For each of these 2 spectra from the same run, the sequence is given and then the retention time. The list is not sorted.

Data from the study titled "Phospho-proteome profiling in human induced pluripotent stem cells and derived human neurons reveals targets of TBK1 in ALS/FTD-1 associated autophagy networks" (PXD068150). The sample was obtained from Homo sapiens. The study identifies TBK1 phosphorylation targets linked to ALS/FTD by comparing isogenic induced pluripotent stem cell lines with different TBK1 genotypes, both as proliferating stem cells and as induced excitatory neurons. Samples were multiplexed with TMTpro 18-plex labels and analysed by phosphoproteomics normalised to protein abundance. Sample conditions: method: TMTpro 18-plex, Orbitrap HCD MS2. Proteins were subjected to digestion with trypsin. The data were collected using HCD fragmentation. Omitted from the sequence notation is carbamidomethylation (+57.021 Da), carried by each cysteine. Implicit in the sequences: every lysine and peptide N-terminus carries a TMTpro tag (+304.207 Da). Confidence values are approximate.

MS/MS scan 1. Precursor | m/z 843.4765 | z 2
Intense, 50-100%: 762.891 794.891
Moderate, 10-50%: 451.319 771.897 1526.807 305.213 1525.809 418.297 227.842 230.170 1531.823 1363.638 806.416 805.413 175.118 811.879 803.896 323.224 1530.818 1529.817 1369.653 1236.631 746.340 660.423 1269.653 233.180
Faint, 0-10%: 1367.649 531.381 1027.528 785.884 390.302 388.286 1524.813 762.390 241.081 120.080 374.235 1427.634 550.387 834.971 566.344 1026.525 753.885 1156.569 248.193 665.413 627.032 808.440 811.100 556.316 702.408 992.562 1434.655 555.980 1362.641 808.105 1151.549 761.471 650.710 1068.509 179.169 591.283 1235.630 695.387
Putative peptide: LLETTEEDK (confidence 99%)
Fragment annotation: 305.213 whole tag; 390.302 a1; 418.297 b1; 451.319 y1; 531.381 b2; 566.344 y2; 660.423 b3; 695.387 y3; 761.471 b4; 806.416 y4-H2O; 1026.525 y6; 1235.630 b8
Elution time: 135.8 minutes

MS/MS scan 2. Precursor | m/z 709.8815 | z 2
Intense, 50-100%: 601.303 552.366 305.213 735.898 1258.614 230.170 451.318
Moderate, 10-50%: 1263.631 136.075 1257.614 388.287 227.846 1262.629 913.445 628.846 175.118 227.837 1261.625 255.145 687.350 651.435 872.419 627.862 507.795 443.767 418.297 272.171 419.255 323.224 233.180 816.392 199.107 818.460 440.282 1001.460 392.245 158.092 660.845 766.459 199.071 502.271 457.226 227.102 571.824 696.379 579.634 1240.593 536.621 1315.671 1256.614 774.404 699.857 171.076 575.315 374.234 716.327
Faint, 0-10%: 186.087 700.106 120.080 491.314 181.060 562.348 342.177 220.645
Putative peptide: LEGVDGGQSPR (confidence 99%)
Fragment annotation: 158.092 y1-NH3; 175.118 y1; 255.145 y2-NH3; 272.171 y2; 305.213 whole tag; 342.177 y3-NH3; 418.297 b1; 601.303 y6; 716.327 y7; 818.460 b5; 872.419 y9; 1001.460 y10
Elution time: 104.5 minutes